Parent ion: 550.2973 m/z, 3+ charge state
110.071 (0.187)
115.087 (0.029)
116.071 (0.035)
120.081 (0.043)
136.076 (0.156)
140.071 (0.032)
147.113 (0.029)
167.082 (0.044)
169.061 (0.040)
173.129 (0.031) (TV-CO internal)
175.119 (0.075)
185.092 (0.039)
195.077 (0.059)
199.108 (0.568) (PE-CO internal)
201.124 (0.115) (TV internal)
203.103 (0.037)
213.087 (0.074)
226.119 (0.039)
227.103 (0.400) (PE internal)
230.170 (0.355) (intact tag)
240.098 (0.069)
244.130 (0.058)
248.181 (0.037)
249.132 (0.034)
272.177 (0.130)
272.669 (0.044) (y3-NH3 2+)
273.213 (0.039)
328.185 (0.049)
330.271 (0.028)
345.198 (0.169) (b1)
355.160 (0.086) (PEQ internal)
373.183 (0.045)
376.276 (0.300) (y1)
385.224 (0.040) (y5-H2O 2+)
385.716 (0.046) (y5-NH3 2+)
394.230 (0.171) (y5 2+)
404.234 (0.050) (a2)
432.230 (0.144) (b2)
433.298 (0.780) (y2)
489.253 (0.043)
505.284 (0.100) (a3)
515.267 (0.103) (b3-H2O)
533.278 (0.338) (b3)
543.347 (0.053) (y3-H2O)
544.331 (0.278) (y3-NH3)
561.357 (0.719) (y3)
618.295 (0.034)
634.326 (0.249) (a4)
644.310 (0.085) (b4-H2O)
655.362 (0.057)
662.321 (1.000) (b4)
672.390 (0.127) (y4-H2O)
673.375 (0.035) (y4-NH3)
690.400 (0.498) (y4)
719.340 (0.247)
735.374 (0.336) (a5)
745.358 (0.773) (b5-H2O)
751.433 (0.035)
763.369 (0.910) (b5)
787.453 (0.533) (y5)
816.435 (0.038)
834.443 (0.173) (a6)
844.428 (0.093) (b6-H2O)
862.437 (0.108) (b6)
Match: [+229.1629]-DSTETVPEQGK[+229.1629]
ID confidence: near certain, 99%
Calculated monoisotopic mass: 1647.8721 Da; Precursor error: -1.2 ppm; Share of listed intensity explained: 84%; Bond coverage: 10 of 10; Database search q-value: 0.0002; Protein's organism: Drosophila melanogaster; Observed mass: 1647.870 Da; Order taken from the database: none

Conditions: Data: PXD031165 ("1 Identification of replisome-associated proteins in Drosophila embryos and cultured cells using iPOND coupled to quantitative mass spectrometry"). The sample was sourced from Drosophila melanogaster. Sample details: extract: iPOND streptavidin pull-down of EdU-labelled nascent chromatin; multiplexed conditions: EdU pulse and thymidine chase replicates. Protease for the digest: trypsin. Fragmentation: HCD.